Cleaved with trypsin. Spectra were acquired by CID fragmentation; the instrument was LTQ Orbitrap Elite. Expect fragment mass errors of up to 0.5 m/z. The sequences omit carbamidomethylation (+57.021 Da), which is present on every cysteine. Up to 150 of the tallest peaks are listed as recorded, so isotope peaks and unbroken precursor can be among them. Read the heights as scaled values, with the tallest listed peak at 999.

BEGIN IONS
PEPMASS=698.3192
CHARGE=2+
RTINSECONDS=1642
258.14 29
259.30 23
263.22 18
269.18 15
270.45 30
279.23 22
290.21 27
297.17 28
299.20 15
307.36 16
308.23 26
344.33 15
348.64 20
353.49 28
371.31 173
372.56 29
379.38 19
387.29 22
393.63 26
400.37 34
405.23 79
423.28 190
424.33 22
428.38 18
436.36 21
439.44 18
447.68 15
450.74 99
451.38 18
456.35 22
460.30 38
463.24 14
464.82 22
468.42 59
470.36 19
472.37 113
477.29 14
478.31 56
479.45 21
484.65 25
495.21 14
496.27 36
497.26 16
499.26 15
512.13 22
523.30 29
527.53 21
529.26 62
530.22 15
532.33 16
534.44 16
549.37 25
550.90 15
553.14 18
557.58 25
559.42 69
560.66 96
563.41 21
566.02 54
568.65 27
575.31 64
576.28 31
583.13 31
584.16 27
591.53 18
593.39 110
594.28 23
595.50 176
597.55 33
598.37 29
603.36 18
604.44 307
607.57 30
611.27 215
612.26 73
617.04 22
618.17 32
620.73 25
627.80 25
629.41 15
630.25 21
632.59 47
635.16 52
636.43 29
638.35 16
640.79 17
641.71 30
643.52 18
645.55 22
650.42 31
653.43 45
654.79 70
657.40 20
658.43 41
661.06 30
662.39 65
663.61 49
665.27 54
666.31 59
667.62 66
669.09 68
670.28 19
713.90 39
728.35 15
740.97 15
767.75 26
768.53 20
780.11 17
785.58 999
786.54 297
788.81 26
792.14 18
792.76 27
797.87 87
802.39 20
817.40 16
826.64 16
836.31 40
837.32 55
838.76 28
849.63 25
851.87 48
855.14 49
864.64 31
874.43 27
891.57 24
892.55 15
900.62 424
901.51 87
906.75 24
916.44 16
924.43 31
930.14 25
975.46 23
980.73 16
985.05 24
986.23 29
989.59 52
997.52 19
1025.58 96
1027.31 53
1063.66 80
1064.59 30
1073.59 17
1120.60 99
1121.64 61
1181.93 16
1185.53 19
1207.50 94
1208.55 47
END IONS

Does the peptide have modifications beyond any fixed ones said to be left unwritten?
The answer is no.

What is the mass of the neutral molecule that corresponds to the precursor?
M = (m/z − 1.00728) × 2 = 1394.624 Da.

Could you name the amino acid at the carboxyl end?
Arginine [R].

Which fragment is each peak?
258.14 [b3-H2O], 371.31 [y3], 450.74 [y8++], 472.37 [y4], 478.31 [b5-H2O], 479.45 [b5-H2O 13C], 496.27 [b5], 497.26 [b5 13C], 559.42 [y5], 560.66 [y10++], 593.39 [b6-H2O], 594.28 [b6-H2O 13C], 595.50 [y11-H2O++], 604.44 [y11++], 611.27 [b6], 612.26 [b6 13C], 785.58 [y7], 786.54 [y7 13C], 837.32 [b8], 900.62 [y8], 901.51 [y8 13C], 924.43 [b9], 1025.58 [b10], 1063.66 [y9], 1064.59 [y9 13C], 1120.60 [y10], 1121.64 [y10 13C], 1207.50 [y11], 1208.55 [y11 13C]

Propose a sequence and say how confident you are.
STSGYDPESTPVR
Assignment confidence: very strong, 99%

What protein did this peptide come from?
Patronin (Patronin, A1ZAU8), residues 562 to 574 (not unique: other genes encoding it, 1).